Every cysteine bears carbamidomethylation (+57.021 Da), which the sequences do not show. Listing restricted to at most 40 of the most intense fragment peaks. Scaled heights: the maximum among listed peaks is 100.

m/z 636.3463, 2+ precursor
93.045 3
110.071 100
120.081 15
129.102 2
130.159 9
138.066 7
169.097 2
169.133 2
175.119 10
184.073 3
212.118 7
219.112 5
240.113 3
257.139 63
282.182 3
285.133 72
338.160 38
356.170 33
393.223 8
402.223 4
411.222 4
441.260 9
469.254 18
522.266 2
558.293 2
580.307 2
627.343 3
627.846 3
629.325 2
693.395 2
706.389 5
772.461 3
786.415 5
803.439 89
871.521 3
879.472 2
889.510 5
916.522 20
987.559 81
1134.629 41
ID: HFALPAIEFAR
Est. probability: 0.99
Modified residues: none
Chemical formula: C61H90N16O14
Precursor error: -3.3 ppm
Share of listed intensity explained: 93%
Cleavages seen: 8 of 10
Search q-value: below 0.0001
Observed mass: 1270.678 Da
Stretches of unproven order: A6-I7, F9-A10
Fragment annotation:
y1 +R 175.119
y3 +FA 393.223
y4 +E 522.266
y6 +AI 706.389
y7 +P 803.439
y7 2+ 402.223
y8 +L 916.522
y9 +A 987.559
y10 +F 1134.629
b2 +HF 285.133
b3 +A 356.170
b4 +L 469.254
b8 879.472
y7-NH3 786.415
b3-H2O 338.160
a2 257.139
a4 441.260
p-H2O 2+ 627.343
PA internal 169.097
FA internal 219.112
ALP internal 282.182
PAIE internal 411.222
PAIEF internal 558.293
PAIEFA internal 629.325
imm. H 110.071
imm. F 120.081
p-H2O 2+ 13C 627.846

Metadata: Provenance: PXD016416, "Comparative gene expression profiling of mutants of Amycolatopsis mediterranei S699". The sample derives from Amycolatopsis mediterranei S699. Sample conditions: material: cells. The peptides result from digestion with trypsin. Instrument | Q Exactive.